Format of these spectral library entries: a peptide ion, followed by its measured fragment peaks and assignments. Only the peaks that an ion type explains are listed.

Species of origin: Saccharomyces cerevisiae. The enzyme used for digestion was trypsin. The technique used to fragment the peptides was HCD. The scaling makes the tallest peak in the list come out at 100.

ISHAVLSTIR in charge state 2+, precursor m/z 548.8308
110.07 / 76 = imm H; 171.11 / 7 = int AV; 173.13 / 34 = a(2); 175.12 / 33 = y(1); 181.11 / 6 = int HA-CO; 197.10 / 6 = int SH-CO; 201.12 / 20 = b(2); 209.10 / 19 = int HA; 225.10 / 23 = int SH; 288.20 / 21 = y(2);
296.14 / 11 = int SHA; 308.17 / 5 = int HAV; 320.17 / 13 = b(3)-H2O; 338.18 / 23 = b(3); 409.22 / 11 = b(4); 448.77 / 48 = y(8)²⁺; 476.28 / 9 = y(4); 492.29 / 23 = y(9)²⁺; 688.44 / 63 = y(6); 759.47 / 100 = y(7);
896.53 / 15 = y(8)
Confidence: 99%

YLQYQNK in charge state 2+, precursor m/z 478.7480
101.07 / 9 = imm Q; 101.11 / 5 = imm K; 129.10 / 44 = y(1)-H2O; 130.09 / 15 = y(1)-NH3; 136.08 / 100 = imm Y; 147.11 / 27 = y(1); 249.16 / 39 = a(2); 261.16 / 12 = y(2); 277.15 / 6 = b(2); 372.19 / 9 = y(3)-NH3;
389.21 / 5 = y(3); 552.27 / 19 = y(4); 663.32 / 23 = y(5)-NH3; 680.34 / 21 = y(5); 793.42 / 14 = y(6)
Confidence: 99%

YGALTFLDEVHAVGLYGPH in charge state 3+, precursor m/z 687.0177
110.07 / 26 = imm H; 120.08 / 48 = imm F; 136.08 / 100 = imm Y; 193.10 / 15 = a(2); 221.09 / 76 = b(2); 242.15 / 14 = int GAL; 253.13 / 17 = y(2); 292.13 / 38 = b(3); 310.15 / 20 = y(3); 525.29 / 15 = y(10)²⁺;
643.32 / 23 = y(6); 813.42 / 11 = y(8); 950.48 / 26 = y(9); 1049.57 / 14 = y(10); 1293.64 / 13 = y(12)
Confidence: 99%

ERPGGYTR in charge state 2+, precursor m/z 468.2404
102.06 / 9 = a(1); 112.09 / 7 = imm R-NH3; 136.08 / 24 = imm Y; 157.11 / 5 = y(1)-H2O; 158.09 / 10 = y(1)-NH3; 175.12 / 31 = y(1); 212.10 / 5 = b(4)-NH3²⁺; 259.14 / 4 = y(2)-NH3; 268.14 / 3 = b(2)-H2O; 269.13 / 51 = b(2)-NH3;
276.17 / 2 = y(2); 286.15 / 25 = b(2); 316.66 / 3 = y(6)-H2O²⁺; 325.67 / 31 = y(6)²⁺; 375.16 / 4 = int PGGY; 395.21 / 10 = y(7)-NH3²⁺; 403.72 / 46 = y(7)²⁺; 439.23 / 3 = y(3); 459.24 / 24 = prec-H2O²⁺; 479.23 / 3 = b(5)-H2O;
496.25 / 6 = y(4); 497.25 / 6 = b(5); 553.27 / 15 = y(5); 632.32 / 12 = y(6)-H2O; 650.33 / 100 = y(6); 660.31 / 12 = b(6); 733.36 / 10 = a(7); 743.35 / 3 = b(7)-H2O; 761.36 / 6 = b(7)
Confidence: 99%

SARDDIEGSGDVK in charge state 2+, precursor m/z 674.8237
129.10 / 26 = y(1)-H2O; 130.09 / 20 = y(1)-NH3; 147.11 / 37 = y(1); 228.17 / 4 = y(2)-H2O; 246.18 / 37 = y(2); 317.11 / 5 = int GSGD; 545.23 / 14 = b(5); 562.29 / 6 = y(6); 658.32 / 8 = b(6); 665.82 / 4 = prec-H2O²⁺;
691.33 / 3 = y(7); 787.37 / 15 = b(7); 844.38 / 9 = b(8); 931.42 / 3 = b(9); 988.43 / 6 = b(10); 1103.47 / 100 = b(11); 1202.54 / 11 = b(12)
Confidence: 99%